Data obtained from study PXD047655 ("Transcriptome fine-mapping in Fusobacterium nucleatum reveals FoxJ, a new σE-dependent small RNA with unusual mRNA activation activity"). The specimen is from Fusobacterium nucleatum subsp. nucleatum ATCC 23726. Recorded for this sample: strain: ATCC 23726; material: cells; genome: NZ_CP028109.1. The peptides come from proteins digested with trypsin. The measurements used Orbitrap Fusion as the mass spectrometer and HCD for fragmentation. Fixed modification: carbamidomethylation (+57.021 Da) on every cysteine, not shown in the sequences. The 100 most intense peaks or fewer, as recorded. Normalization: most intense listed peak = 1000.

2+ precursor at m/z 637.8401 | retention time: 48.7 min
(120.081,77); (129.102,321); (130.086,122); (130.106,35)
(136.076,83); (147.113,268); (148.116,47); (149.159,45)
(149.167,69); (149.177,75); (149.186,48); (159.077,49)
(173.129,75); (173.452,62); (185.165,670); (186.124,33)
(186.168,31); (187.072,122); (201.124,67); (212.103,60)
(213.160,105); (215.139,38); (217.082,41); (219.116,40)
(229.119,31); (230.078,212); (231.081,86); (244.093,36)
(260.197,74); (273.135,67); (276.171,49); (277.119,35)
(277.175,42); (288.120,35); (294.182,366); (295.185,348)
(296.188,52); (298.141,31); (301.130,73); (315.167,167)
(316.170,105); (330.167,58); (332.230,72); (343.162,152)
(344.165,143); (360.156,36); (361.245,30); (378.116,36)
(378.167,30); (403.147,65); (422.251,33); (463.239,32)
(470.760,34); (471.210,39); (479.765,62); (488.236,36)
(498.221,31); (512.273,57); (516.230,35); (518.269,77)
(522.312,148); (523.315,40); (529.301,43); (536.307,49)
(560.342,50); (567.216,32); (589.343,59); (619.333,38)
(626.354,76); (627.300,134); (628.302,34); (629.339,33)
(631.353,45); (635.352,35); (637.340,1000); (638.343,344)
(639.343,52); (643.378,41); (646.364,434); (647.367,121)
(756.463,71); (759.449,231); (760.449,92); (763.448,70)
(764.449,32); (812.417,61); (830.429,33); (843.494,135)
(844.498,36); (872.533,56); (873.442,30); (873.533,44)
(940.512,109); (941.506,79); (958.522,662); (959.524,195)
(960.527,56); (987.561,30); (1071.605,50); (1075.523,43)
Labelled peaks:
mz,ion
147.113,y1 +K
589.343,y6
646.364,y7 +G
759.449,y8 +L
872.533,y9 +L
987.561,y10 +D
187.072,b2 +GE
288.120,b3 +T
403.147,b4 +D
516.230,b5 +L
129.102,y1-H2O
130.086,y1-NH3
629.339,y7-NH3
498.221,b5-H2O
159.077,a2
488.236,a5
315.167,int LGGS
330.167,int TDL
130.106,y1-H2O M+1
148.116,y1 M+1
647.367,y7 M+1
760.449,y8 M+1
873.533,y9 M+1
Rank 1: GETDLLGGSAARK
Reliability: 0.99
Modifications: none; Elemental formula: C52H91N17O20; Calculated mass: 1273.6626 Da; Precursor mass error: +2.4 ppm; Bond coverage: 7 of 12; From protein: Corrinoid adenosyltransferase (HMPREF0397_0642, D5RBQ7); Position in protein: 20-32; Measured neutral mass: 1273.666 Da; Residues whose order the peaks leave open: G1-E2, G8-R12